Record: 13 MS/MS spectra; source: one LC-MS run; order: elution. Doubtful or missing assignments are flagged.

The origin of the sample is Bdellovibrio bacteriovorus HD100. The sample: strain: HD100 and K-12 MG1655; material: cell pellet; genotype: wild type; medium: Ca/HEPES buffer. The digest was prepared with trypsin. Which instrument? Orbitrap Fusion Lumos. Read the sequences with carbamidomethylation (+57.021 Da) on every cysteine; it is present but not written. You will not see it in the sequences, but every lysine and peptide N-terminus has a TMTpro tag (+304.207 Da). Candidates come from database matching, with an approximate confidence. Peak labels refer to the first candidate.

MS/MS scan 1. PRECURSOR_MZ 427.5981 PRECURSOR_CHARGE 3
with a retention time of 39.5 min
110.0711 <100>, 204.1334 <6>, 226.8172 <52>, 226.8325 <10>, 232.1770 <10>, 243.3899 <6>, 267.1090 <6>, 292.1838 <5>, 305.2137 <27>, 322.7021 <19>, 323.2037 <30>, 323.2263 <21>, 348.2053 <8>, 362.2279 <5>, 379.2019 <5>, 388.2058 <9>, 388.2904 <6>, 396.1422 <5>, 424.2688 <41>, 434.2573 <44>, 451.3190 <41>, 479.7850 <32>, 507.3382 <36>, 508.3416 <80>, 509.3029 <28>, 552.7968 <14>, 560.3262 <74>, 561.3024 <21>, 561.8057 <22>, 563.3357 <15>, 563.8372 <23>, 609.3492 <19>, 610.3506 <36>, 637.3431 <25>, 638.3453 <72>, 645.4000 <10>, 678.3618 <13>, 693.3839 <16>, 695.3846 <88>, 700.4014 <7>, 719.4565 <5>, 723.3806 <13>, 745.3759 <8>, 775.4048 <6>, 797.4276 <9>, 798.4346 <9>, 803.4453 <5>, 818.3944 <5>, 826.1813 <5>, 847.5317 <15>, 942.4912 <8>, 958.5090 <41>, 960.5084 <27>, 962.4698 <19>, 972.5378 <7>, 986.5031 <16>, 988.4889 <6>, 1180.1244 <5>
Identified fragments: [(305.2137, "tag ion"), (451.3190, "y1"), (508.3416, "y2"), (645.4000, "b4")]
Top candidate: VSPGQGK
Match confidence: possible
Other contenders: none found

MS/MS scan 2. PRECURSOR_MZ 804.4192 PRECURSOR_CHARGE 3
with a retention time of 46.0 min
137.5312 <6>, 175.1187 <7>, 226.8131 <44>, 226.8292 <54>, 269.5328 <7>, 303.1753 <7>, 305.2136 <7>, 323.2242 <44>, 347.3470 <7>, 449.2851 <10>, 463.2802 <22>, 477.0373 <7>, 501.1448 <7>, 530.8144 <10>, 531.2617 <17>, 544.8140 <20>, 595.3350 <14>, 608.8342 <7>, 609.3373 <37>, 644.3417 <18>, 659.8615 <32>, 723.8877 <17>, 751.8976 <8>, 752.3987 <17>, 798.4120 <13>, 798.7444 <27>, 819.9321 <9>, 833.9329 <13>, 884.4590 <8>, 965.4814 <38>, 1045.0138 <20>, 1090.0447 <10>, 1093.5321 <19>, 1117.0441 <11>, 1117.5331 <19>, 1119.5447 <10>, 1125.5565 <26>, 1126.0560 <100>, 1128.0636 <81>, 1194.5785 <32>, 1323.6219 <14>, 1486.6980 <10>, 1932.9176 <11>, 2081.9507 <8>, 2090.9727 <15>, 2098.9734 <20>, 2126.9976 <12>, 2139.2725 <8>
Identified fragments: -
Top candidate: no peptide assigned

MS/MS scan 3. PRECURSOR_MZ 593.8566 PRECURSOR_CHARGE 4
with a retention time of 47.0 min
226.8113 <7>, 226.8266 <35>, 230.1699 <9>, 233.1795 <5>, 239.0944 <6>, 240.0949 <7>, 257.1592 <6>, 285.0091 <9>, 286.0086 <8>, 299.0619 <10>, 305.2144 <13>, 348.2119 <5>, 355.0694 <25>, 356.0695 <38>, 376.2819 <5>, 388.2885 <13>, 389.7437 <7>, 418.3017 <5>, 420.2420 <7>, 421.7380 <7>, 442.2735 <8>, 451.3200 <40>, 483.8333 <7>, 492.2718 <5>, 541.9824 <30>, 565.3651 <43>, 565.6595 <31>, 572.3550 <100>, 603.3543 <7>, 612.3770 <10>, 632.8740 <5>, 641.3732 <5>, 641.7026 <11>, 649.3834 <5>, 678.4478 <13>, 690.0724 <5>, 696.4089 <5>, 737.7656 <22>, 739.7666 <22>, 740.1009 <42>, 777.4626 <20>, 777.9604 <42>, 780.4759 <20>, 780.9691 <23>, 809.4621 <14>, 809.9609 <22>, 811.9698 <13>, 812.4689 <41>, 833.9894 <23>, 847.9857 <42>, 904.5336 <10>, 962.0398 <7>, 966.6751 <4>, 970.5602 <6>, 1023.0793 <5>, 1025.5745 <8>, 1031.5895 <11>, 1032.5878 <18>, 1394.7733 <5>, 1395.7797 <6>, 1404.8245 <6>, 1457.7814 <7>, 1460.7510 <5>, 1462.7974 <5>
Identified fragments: [(305.2144, "tag ion"), (420.2420, "b1"), (451.3200, "y1"), (541.9824, "b9³⁺"), (565.3651, "y2"), (565.6595, "b10³⁺"), (603.3543, "b11³⁺"), (641.3732, "b12³⁺"), (641.7026, "b12³⁺ 13C"), (678.4478, "y3"), (696.4089, "b7-NH3²⁺"), (812.4689, "b9²⁺"), (847.9857, "b10²⁺"), (904.5336, "b11²⁺")]
Top candidate: DKIRAESQSAINK
Match confidence: possible
Other contenders: none found

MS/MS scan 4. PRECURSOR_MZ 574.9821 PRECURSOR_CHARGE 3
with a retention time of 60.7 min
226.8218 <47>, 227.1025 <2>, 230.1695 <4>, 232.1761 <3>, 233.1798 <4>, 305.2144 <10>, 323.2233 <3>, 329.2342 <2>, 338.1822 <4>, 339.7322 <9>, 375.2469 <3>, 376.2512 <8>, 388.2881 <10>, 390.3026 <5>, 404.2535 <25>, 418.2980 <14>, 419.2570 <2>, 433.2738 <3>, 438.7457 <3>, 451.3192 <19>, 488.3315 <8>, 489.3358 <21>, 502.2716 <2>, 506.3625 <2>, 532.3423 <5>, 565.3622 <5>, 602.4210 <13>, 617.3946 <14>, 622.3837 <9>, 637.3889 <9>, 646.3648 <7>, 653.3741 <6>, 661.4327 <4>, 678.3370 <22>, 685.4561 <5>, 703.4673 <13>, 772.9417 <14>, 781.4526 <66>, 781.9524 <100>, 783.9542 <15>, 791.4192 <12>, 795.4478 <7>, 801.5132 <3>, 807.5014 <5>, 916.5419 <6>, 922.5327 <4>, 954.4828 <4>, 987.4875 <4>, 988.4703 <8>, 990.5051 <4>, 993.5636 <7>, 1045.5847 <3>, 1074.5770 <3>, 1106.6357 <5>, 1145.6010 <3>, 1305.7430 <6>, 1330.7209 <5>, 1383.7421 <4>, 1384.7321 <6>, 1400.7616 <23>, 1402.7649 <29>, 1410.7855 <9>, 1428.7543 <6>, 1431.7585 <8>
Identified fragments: [(305.2144, "tag ion"), (419.2570, "b1"), (451.3192, "y1"), (565.3622, "y2"), (622.3837, "y3"), (678.3370, "b4"), (791.4192, "b5"), (954.4828, "b6")]
Top candidate: NSGDLYFGNK
Match confidence: probable
Other contenders: none found
Probably mixed in: LAQLADEAKR (3+, m/z 575.02): b2 489.3358, b3 617.3946, b5 801.5132, y4 807.5014, b6 916.5419, y5 922.5327, y6 993.5636, b7 1045.5847, y9 1305.7430

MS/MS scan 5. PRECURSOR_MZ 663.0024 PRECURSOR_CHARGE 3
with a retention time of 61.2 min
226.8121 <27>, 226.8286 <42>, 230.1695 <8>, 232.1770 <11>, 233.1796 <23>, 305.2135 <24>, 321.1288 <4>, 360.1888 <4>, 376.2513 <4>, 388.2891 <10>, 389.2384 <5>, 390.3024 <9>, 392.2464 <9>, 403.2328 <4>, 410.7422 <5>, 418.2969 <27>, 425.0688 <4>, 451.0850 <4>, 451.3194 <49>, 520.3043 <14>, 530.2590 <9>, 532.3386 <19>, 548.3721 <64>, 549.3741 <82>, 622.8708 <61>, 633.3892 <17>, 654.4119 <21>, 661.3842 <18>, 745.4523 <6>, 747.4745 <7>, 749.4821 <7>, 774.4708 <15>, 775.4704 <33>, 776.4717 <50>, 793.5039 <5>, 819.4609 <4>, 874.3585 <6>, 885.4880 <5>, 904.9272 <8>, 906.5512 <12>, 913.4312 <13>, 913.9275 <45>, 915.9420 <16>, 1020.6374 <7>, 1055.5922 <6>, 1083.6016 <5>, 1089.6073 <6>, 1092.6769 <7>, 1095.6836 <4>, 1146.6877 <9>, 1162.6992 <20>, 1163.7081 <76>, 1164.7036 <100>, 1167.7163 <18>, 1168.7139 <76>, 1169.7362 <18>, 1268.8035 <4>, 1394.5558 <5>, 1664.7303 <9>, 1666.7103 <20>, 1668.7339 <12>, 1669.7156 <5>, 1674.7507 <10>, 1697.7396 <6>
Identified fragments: -
Top candidate: unknown

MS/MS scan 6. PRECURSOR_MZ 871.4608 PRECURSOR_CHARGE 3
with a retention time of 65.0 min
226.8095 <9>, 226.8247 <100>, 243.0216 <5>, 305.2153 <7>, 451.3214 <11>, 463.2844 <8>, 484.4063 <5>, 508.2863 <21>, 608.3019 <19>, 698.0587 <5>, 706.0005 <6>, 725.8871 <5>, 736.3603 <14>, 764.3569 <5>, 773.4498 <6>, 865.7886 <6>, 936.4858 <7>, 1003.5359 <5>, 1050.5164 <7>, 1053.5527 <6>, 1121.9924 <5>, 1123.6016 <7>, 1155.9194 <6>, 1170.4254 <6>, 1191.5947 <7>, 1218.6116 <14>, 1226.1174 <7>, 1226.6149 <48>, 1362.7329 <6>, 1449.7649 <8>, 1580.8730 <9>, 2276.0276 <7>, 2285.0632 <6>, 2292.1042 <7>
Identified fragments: [(305.2153, "tag ion"), (508.2863, "y4"), (608.3019, "b3"), (736.3603, "b4"), (865.7886, "precursor-NH3³⁺"), (936.4858, "b6"), (1050.5164, "b7"), (1362.7329, "y9"), (1449.7649, "y10")]
Top candidate: MGDQTVNISYSGKDYLGR
Match confidence: probable
Other contenders: none found

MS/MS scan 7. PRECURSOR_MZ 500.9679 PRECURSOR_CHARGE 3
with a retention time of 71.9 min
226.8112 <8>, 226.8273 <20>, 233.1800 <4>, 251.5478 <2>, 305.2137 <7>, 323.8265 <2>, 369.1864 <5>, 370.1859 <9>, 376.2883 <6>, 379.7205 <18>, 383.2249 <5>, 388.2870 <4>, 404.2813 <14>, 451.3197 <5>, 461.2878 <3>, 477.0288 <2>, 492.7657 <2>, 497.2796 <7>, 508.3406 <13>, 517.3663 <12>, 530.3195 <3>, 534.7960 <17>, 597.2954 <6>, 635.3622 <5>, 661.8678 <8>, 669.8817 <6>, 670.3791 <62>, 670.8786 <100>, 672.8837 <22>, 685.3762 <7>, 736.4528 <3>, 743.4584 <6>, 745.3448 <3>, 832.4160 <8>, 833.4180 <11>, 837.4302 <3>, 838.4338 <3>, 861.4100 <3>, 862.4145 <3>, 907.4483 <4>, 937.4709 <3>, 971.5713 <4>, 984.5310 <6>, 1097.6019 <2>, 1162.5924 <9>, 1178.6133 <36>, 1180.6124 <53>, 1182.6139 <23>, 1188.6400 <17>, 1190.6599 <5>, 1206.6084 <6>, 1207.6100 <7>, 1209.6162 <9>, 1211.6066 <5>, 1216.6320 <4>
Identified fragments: -
Top candidate: no peptide assigned

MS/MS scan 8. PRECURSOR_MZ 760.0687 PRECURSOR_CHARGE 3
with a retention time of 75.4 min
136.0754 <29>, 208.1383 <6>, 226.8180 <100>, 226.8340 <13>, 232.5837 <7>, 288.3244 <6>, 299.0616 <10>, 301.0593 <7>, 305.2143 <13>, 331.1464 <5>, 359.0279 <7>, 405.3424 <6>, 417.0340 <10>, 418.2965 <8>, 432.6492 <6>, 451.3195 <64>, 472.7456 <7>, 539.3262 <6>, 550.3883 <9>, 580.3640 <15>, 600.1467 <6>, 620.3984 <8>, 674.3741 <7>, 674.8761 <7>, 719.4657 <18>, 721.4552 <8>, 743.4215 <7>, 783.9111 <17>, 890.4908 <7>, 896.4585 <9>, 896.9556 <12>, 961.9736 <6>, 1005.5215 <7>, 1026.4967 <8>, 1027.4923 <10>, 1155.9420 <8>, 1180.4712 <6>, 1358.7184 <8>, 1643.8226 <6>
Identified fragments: [(136.0754, "immonium Y"), (305.2143, "tag ion"), (451.3195, "y1"), (580.3640, "y2"), (620.3984, "b3"), (719.4657, "b4"), (743.4215, "y3"), (890.4908, "y4"), (1005.5215, "y5")]
Top candidate: TITVYGGNYDFYEK
Match confidence: probable
Other contenders: none found

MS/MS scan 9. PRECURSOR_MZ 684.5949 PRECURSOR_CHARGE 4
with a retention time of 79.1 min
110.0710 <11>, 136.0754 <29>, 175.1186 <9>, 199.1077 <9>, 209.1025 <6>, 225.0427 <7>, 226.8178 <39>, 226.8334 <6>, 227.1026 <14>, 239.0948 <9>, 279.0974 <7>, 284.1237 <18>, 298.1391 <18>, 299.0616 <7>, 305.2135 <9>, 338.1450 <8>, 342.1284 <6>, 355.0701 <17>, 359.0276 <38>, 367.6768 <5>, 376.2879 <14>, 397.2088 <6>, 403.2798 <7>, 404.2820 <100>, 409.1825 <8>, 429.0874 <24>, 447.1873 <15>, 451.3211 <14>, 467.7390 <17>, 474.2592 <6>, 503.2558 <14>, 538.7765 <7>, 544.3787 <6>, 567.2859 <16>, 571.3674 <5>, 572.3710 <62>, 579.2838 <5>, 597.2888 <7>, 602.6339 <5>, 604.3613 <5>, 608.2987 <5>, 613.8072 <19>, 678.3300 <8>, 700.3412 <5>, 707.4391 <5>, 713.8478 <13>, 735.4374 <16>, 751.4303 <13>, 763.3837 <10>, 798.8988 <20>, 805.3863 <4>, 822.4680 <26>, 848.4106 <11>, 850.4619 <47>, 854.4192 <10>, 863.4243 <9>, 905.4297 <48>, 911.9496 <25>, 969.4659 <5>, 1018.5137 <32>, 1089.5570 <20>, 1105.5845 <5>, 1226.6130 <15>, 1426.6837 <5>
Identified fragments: -
Top candidate: no reliable match

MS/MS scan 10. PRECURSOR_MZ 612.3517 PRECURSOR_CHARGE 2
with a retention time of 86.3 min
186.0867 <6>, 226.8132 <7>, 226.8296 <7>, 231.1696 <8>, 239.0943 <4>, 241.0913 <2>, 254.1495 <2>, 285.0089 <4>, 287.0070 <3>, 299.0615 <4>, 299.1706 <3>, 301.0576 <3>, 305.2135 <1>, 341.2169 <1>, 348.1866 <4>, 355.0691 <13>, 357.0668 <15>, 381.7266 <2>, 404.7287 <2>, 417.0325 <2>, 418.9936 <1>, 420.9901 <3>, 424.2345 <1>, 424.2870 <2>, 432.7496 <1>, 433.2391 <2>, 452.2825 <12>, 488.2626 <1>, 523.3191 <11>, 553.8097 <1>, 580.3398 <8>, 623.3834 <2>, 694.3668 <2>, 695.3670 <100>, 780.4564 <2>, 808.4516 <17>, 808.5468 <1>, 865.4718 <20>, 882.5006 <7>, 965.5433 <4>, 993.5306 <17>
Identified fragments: -
Top candidate: unassigned

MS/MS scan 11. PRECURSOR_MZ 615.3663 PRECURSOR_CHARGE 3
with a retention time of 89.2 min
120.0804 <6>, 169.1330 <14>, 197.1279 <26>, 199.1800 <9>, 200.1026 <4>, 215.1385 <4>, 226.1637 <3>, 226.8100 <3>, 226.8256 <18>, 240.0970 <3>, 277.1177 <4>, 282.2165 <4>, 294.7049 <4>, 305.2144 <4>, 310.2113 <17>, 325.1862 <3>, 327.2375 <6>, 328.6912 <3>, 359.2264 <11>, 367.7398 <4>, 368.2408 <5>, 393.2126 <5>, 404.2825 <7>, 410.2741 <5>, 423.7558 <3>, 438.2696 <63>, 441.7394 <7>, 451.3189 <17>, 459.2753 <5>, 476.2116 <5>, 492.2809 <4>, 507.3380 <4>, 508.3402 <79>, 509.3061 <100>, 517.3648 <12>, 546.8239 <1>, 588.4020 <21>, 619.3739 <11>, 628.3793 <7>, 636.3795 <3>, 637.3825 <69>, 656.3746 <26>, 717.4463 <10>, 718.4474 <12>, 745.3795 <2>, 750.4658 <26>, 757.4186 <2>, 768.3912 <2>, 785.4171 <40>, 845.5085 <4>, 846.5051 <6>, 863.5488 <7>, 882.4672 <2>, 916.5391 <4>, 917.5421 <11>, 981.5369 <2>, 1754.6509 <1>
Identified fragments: -
Top candidate: no confident match

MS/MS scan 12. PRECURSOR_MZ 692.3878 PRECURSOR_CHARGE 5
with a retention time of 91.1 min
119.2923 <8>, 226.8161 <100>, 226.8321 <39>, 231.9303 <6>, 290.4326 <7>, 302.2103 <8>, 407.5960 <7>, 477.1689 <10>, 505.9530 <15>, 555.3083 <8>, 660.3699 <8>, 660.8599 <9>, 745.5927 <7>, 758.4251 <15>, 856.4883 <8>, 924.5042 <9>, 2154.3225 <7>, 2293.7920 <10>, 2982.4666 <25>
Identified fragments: -
Top candidate: no peptide assigned

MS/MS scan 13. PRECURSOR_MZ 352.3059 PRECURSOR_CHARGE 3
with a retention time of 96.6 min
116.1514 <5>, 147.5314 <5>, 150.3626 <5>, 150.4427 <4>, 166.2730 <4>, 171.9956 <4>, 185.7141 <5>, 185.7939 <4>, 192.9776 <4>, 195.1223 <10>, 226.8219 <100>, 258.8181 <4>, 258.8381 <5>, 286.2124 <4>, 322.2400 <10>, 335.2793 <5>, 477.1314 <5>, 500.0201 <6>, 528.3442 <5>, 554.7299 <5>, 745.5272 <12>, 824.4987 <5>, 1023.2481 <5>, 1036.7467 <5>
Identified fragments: -
Top candidate: no peptide assigned